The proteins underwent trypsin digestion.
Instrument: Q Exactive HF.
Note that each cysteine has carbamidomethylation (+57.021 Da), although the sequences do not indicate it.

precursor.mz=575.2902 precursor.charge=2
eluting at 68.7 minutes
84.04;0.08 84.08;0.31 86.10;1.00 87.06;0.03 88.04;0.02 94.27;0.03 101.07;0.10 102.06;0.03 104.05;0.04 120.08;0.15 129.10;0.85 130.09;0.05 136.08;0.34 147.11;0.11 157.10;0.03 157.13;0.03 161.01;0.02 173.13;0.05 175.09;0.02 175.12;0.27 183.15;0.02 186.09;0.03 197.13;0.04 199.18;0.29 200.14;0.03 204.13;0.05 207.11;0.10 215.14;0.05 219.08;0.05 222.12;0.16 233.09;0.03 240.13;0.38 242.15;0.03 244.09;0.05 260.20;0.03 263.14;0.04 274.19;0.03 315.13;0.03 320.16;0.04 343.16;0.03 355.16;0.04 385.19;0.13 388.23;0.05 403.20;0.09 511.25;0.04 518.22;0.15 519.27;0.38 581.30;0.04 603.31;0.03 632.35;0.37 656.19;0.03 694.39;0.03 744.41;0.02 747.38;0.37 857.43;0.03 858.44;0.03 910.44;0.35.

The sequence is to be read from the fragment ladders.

The precursor has m/z 575.2902 and charge 2+, which gives a neutral mass of 1148.566 Da.

The y ladder begins at 19.018 (water plus a proton) and is read from the C-terminus:
y1 175.12: +156.10 = R
y2 274.19: +99.07 = V
y3 388.23: +114.04 = N
y4 519.27: +131.04 = M
y5 632.35: +113.08 = L/I
y6 747.38: +115.03 = D
y7 910.44: +163.06 = Y
Step from the final y ion to the whole peptide (MH+): 239.13 = an unresolved gap

b series read N-terminus first; origin at a proton (1.007):
b ion 240.13: +239.12 = an unresolved gap
b ion 403.20: +163.07 = Y
b ion 518.22: +115.02 = D

Putting the steps together: {239.12}YDLMNVR. This is not a full sequence. L stands for leucine or isoleucine, which have the same mass.

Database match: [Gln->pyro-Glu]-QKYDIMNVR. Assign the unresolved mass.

[Gln->pyro-Glu]-QK weighs 239.127, for the gap of 239.12.
The peptide's calculated mass is 1148.565 Da.

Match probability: 0.99
Annotated peaks: 84.04 a1, 84.08 imm(K-17), 86.10 imm(L/I), 87.06 imm(N), 88.04 imm(D), 101.07 imm(Q), 104.05 imm(M), 136.08 imm(Y), 175.12 y1, 222.12 b2-18, 240.13 b2, 274.19 y2, 385.19 b3-18, 388.23 y3, 403.20 b3, 518.22 b4, 519.27 y4, 632.35 y5, 747.38 y6, 910.44 y7